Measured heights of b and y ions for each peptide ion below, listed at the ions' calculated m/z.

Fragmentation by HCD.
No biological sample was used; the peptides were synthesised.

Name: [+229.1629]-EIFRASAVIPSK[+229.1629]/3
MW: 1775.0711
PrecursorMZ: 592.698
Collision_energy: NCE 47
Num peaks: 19
280.684 6 y3²⁺
359.213 50 b1
376.276 50 y1
388.237 11 b4²⁺
423.755 3 b5²⁺
463.308 52 y2
467.271 12 b6²⁺
472.297 50 b2
502.790 20 b7²⁺
552.324 17 b8²⁺
560.361 100 y3
608.866 2 b9²⁺
619.365 23 b3
673.445 9 y4
775.466 4 b4
933.536 3 b6
1001.619 1 y8
1004.573 10 b7
1103.641 6 b8

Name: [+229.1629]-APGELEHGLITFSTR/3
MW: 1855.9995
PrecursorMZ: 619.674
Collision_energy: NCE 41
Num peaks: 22
175.119 24 y1
276.167 5 y2
301.207 58 b1
363.199 7 y3
398.260 2 b2
455.282 16 b3
482.258 33 b7²⁺
510.267 12 y4
510.769 38 b8²⁺
516.285 9 y9²⁺
567.311 9 b9²⁺
584.324 100 b4
611.315 31 y5
623.853 1 b10²⁺
697.408 39 b5
724.399 33 y6
778.907 2 y14²⁺
826.451 67 b6
837.483 21 y7
894.504 67 y8
1031.563 13 y9
1160.606 4 y10

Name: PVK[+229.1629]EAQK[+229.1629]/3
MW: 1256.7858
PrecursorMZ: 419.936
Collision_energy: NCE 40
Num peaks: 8
197.128 36 b2
277.697 55 b3²⁺
376.276 100 y1
504.334 68 y2
531.340 38 y5²⁺
575.371 57 y3
580.874 17 y6²⁺
704.414 22 y4

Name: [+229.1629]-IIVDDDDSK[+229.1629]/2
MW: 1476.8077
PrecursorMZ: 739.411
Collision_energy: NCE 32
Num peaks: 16
343.254 100 b1
376.276 24 y1
456.338 57 b2
463.308 93 y2
555.407 25 b3
578.335 32 y3
670.434 39 b4
693.362 29 y4
785.461 23 b5
808.389 33 y5
900.488 19 b6
923.416 30 y6
1015.515 33 b7
1022.484 36 y7
1102.547 5 b8
1135.568 43 y8

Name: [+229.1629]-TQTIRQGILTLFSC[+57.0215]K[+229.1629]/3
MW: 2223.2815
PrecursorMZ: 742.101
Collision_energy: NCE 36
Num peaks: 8
376.276 67 y1
536.306 33 y2
623.338 100 y3
671.406 67 b10²⁺
727.948 33 b11²⁺
770.407 100 y4
883.491 33 y5
984.539 33 y6

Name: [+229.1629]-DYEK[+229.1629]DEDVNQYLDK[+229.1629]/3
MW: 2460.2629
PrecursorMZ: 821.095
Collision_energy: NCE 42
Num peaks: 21
345.197 54 b1
376.276 100 y1
491.303 33 y2
497.784 4 b4²⁺
508.260 12 b2
555.298 37 b5²⁺
604.387 24 y3
619.819 9 b6²⁺
637.303 19 b3
677.332 73 b7²⁺
726.867 6 b8²⁺
767.450 14 y4
783.888 15 b9²⁺
847.917 5 b10²⁺
895.509 2 y5
1108.620 4 y7
1109.588 4 b5
1223.647 1 y8
1238.630 2 b6
1352.690 2 y9
1353.657 4 b7

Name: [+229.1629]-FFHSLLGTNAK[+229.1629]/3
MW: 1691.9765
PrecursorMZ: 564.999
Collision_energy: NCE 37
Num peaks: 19
331.187 57 b3²⁺
374.703 100 b4²⁺
376.276 28 y1
377.239 7 b1
431.245 17 b5²⁺
447.313 24 y2
487.787 5 b6²⁺
516.297 3 b7²⁺
524.307 40 b2
561.356 27 y3
661.366 15 b3
662.403 16 y4
719.425 56 y5
748.398 15 b4
832.509 22 y6
861.482 6 b5
945.593 3 y7
974.566 2 b6
1032.625 2 y8

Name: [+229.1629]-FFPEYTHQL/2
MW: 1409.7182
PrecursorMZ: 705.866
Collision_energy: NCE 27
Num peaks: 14
260.160 12 y2
377.239 5 b1
397.219 19 y3
498.267 5 y4
524.307 9 b2
576.290 33 b7²⁺
640.319 100 b8²⁺
661.330 4 y5
750.402 9 b4
887.426 3 y7
913.466 8 b5
1014.513 24 b6
1034.494 2 y8
1151.572 9 b7

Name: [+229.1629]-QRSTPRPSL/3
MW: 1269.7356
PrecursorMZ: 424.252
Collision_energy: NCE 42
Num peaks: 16
132.102 21 y1
219.134 26 y2
257.669 62 b2²⁺
285.174 8 y5²⁺
301.185 19 b3²⁺
316.187 49 y3
351.708 87 b4²⁺
358.229 77 b1
379.214 4 y7²⁺
400.235 12 b5²⁺
457.264 47 y8²⁺
569.341 100 y5
670.388 16 y6
702.410 5 b4
757.420 30 y7
799.462 12 b5